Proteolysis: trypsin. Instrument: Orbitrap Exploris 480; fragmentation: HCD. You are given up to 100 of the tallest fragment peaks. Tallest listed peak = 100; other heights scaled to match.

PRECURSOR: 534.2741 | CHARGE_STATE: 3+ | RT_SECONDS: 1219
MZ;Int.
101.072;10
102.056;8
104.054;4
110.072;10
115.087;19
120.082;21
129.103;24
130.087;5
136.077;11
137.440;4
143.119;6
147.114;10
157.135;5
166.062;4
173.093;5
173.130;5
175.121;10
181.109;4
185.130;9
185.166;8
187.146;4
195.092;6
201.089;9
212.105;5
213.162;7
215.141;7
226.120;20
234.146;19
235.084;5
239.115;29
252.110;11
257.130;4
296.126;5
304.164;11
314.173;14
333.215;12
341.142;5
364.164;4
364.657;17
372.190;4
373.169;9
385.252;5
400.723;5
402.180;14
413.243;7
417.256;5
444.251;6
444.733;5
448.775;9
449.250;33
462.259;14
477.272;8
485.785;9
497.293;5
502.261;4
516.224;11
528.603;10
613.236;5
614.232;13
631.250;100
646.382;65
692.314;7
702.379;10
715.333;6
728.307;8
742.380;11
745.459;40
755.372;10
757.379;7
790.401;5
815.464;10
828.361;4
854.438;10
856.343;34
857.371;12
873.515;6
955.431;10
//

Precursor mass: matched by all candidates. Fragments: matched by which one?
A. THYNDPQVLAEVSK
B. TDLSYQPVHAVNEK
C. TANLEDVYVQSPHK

Option A: THYNDPQVLAEVSK.

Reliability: near certain
Explained peaks:
| m/z | ion |
|---|---|
| 101.072 | imm Q |
| 102.056 | imm E |
| 110.072 | imm H |
| 129.103 | y1-H2O |
| 130.087 | y1-NH3 |
| 136.077 | imm Y |
| 147.114 | y1 |
| 157.135 | internal-LA-CO |
| 173.093 | internal-AE-CO |
| 185.130 | internal-LA |
| 185.166 | internal-VL-CO |
| 201.089 | internal-AE |
| 213.162 | internal-VL |
| 226.120 | internal-PQ |
| 234.146 | y2 |
| 239.115 | b2 |
| 314.173 | internal-LAE |
| 333.215 | y3 |
| 364.657 | b6^2 |
| 402.180 | b3 |
| 413.243 | internal-VLAE |
| 444.251 | y4-H2O |
| 462.259 | y4 |
| 477.272 | y9-NH3^2 |
| 485.785 | y9^2 |
| 516.224 | b4 |
| 528.603 | precursor-NH3^3 |
| 613.236 | b5-H2O |
| 614.232 | b5-NH3 |
| 631.250 | b5 |
| 646.382 | y6 |
| 728.307 | b6 |
| 745.459 | y7 |
| 873.515 | y8 |
| 955.431 | b8 |